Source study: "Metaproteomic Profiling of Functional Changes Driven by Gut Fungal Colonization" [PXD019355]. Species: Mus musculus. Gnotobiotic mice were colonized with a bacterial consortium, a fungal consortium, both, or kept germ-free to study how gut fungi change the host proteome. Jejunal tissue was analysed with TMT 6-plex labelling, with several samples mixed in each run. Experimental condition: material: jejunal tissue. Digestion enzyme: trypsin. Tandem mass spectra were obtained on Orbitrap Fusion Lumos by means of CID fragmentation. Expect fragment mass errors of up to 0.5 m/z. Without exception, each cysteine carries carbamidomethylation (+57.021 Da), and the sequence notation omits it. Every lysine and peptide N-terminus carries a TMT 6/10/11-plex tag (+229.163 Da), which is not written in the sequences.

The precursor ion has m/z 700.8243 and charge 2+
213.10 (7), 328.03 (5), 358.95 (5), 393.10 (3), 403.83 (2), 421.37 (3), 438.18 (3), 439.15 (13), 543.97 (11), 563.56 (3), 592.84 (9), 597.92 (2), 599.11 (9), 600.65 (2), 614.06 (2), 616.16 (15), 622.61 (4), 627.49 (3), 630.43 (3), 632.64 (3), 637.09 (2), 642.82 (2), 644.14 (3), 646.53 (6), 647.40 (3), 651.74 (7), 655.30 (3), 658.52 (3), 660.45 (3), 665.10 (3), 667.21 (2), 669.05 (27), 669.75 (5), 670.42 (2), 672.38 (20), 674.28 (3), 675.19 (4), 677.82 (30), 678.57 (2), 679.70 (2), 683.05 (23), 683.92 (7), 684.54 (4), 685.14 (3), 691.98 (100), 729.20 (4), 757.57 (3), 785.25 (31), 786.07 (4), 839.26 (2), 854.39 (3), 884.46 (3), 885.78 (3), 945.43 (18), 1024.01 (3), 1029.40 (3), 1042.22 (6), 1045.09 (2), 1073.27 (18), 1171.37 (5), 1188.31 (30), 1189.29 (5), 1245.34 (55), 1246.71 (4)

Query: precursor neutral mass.
From (m/z − 1.00728) × 2 we get 1399.634 Da.

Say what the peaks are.
213.10 → y2 +GH
328.03 → y3 +D
616.16 → y5 +CQ
729.20 → y6 +L
1042.22 → y9 +GQQ
358.95 → b1 +E
543.97 → b3 +GQ
672.38 → b4 +Q
785.25 → b5 +L
945.43 → b6 +C
1073.27 → b7 +Q
1188.31 → b8 +D
1245.34 → b9 +G
439.15 → y4-NH3
597.92 → y5-H2O
599.11 → y5-NH3
839.26 → y7-H2O
655.30 → b4-NH3
1171.37 → b8-NH3
644.14 → a4
691.98 → precursor-H2O^2+
786.07 → b5 isotope
1189.29 → b8 isotope

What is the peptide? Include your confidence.
EGQQLCQDGH
Assignment confidence: 99%

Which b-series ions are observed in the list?
b1, b3, b4, b5, b6, b7, b8 and b9.

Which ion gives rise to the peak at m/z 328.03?
Ion y3 is the peak at m/z 328.03: the last 3 residues (DGH), charge 1+.